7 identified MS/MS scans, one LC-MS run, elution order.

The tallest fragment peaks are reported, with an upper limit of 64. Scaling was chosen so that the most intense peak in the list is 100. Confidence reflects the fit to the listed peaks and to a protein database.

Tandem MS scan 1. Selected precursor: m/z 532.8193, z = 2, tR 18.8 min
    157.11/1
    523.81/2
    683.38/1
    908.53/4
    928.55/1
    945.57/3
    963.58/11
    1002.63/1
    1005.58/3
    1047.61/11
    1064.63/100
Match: RPKPPNVRT
Certainty: good, 90%
PTMs: none | Cleavages seen: 3 of 8 | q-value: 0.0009 | Protein match: Cilia- and flagella-associated protein 97 (CFAP97, Q9P2B7) | Order not shown by the fragments: P2-K3, P4-R8
Ion assignments:
  683.38 y(6)
  908.53 y(8)
  945.57 b(8)
  928.55 b(8)-NH3
  523.81 p-H2O²⁺
  1064.63 p

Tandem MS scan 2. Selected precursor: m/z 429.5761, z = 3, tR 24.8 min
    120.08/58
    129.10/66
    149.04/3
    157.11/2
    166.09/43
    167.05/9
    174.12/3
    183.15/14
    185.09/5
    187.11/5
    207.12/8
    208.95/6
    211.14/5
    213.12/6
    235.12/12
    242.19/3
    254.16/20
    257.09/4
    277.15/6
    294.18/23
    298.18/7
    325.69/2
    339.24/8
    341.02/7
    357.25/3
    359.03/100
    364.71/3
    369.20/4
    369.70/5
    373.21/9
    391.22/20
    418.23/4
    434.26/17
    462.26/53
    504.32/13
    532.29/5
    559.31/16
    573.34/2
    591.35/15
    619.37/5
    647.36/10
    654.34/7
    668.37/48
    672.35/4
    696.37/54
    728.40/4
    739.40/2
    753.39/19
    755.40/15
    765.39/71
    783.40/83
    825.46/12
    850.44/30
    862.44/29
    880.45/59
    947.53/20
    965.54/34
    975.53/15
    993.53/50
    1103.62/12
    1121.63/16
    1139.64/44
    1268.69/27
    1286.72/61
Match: RPHAPHSPIKF
Certainty: firm, 99%
PTMs: none | Cleavages seen: 9 of 10 | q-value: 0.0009 | Protein match: Ephrin-A3 (EFNA3, P52797) | Order not shown by the fragments: R1-P2
Ion assignments:
  166.09 y(1)
  294.18 y(2)
  504.32 y(4)
  591.35 y(5)
  728.40 y(6)
  364.71 y(6)²⁺
  825.46 y(7)
  254.16 b(2)
  391.22 b(3)
  462.26 b(4)
  559.31 b(5)
  696.37 b(6)
  783.40 b(7)
  880.45 b(8)
  993.53 b(9)
  1121.63 b(10)
  277.15 y(2)-NH3
  573.34 y(5)-H2O
  373.21 b(3)-H2O
  187.11 b(3)-H2O²⁺
  765.39 b(7)-H2O
  862.44 b(8)-H2O
  975.53 b(9)-H2O
  1103.62 b(10)-H2O
  434.26 a(4)
  668.37 a(6)
  965.54 a(9)
  1286.72 p
  183.15 internal-PI-CO
  185.09 internal-SP
  207.12 internal-PH-CO
  211.14 internal-PI
  235.12 internal-PH
  242.19 internal-IK
  298.18 internal-SPI
  339.24 internal-PIK
  532.29 internal-PHSPI
  120.08 Imm-F

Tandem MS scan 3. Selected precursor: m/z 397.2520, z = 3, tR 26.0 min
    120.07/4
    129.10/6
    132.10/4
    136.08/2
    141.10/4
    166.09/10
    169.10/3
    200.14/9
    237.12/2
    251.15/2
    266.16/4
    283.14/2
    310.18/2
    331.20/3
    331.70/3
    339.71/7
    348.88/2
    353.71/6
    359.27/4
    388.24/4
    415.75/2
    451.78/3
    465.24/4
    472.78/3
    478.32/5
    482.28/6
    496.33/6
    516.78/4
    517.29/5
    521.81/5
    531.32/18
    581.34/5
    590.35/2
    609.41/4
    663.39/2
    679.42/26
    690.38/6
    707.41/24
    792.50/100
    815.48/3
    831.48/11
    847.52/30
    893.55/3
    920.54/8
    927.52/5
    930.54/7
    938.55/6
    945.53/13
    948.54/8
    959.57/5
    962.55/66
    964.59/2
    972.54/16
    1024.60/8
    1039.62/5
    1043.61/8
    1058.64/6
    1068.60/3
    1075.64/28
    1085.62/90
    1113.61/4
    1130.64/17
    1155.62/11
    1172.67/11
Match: KPANAVLHKVL
Certainty: good, 90%
PTMs: none | Cleavages seen: 9 of 10 | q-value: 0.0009 | Order not shown by the fragments: N4-A5
Ion assignments:
  132.10 y(1)
  359.27 y(3)
  496.33 y(4)
  609.41 y(5)
  893.55 y(8)
  964.59 y(9)
  531.32 y(10)²⁺
  482.28 b(5)
  581.34 b(6)
  831.48 b(8)
  959.57 b(9)
  1058.64 b(10)
  465.24 b(5)-NH3

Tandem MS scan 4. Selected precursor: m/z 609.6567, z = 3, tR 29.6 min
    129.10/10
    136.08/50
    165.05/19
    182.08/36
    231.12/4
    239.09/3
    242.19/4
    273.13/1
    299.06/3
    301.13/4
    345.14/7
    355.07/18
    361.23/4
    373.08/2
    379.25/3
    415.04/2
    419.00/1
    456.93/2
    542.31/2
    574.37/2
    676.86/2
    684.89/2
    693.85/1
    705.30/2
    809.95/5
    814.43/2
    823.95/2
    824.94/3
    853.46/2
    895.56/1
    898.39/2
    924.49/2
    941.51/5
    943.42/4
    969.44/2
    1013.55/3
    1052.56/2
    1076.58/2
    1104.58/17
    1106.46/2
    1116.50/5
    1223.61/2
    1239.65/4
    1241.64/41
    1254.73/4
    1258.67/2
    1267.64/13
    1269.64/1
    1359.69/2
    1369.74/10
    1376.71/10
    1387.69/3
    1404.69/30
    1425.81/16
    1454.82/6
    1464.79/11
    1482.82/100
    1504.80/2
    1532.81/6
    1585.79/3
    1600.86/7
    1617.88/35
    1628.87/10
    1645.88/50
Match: IKHYKIRSLDNGGYY
Certainty: firm, 99%
PTMs: none | Cleavages seen: 8 of 14 | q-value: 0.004 | Protein match: Tyrosine-protein kinase Lyn (LYN, P07948) | Order not shown by the fragments: I1-K2, K5-D10
Ion assignments:
  182.08 y(1)
  345.14 y(2)
  242.19 b(2)
  379.25 b(3)
  542.31 b(4)
  1254.73 b(10)
  684.89 b(11)²⁺
  1425.81 b(12)
  1482.82 b(13)
  1645.88 b(14)
  1267.64 y(11)-H2O
  361.23 b(3)-H2O
  1628.87 b(14)-NH3
  1454.82 a(13)
  1617.88 a(14)
  273.13 internal-HY-CO
  301.13 internal-HY
  136.08 Imm-Y

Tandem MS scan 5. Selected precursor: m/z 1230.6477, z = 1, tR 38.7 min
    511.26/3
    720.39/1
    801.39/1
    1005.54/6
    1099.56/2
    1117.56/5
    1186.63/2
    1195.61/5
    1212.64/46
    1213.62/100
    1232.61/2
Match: QPREPQVYTL
Certainty: good, 90%
PTMs: none | Cleavages seen: 3 of 9 | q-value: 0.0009 | Order not shown by the fragments: Q1-P2, R3-E4, P5-T9
Ion assignments:
  720.39 y(6)
  1005.54 y(8)
  511.26 b(4)
  1099.56 b(9)
  1212.64 p-H2O
  1213.62 p-NH3

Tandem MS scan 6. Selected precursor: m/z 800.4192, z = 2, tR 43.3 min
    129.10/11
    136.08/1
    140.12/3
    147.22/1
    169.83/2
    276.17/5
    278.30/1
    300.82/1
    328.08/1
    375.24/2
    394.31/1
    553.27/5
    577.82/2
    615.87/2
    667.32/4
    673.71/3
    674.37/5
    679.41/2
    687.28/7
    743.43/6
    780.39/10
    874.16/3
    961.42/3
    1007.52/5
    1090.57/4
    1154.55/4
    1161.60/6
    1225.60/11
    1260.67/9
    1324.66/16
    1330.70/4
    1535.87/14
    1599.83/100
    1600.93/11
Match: FKVAM[+15.9949]NILNSGRFS
Certainty: firm, 99%
PTMs: oxidation on M5 | Cleavages seen: 8 of 13 | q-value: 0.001 | Protein match: Complex I assembly factor ACAD9, mitochondrial (ACAD9, Q9H845) | Order not shown by the fragments: F1-K2, N6-I7, S10-R12, F13-S14
Ion assignments:
  553.27 y(5)
  667.32 y(6)
  780.39 y(7)
  1007.52 y(9)
  1154.55 y(10)
  1225.60 y(11)
  1324.66 y(12)
  276.17 b(2)
  375.24 b(3)
  674.37 b(12)²⁺
  1161.60 y(11)-CH4SO
  1260.67 y(12)-CH4SO
  1330.70 b(12)-NH3
  1599.83 p

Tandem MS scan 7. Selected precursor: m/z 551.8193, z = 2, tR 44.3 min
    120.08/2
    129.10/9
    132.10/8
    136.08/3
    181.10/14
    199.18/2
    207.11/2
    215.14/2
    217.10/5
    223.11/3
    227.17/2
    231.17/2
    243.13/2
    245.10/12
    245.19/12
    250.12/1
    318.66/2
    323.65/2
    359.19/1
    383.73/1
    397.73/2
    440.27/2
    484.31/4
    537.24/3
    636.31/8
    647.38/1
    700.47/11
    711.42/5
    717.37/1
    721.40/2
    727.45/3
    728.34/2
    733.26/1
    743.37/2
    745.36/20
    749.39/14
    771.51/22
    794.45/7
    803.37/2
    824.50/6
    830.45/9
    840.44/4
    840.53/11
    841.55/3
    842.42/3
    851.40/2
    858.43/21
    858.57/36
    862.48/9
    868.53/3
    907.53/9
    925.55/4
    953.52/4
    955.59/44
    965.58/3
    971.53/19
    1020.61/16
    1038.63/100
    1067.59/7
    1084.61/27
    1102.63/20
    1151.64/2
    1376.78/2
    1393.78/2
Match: M[+15.9949]PSASRVILL
Certainty: firm, 99%
PTMs: oxidation on M1 | Cleavages seen: 8 of 9 | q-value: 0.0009 | Order not shown by the fragments: S5-R6
Ion assignments:
  132.10 y(1)
  245.19 y(2)
  700.47 y(6)
  771.51 y(7)
  955.59 y(9)
  245.10 b(2)
  323.65 b(6)²⁺
  745.36 b(7)
  971.53 b(9)
  227.17 y(2)-H2O
  840.53 y(8)-H2O
  181.10 b(2)-CH4SO
  728.34 b(7)-NH3
  794.45 b(8)-CH4SO
  840.44 b(8)-H2O
  907.53 b(9)-CH4SO
  953.52 b(9)-H2O
  217.10 a(2)
  717.37 a(7)
  1102.63 p

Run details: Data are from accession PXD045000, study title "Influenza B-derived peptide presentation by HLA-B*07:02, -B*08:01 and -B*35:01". The sample under study is from Homo sapiens. Sample details: strain: C1R.B*07:02; material: B-lymphoblastoid cells; genotype: transfected with HLA-B*07:02; treatment: uninfected; extract: HLA class I peptides immunopurified with W6/32 antibody; fraction: pool 6. Enzyme field: none; sample not digested. The peptides were measured on Q Exactive.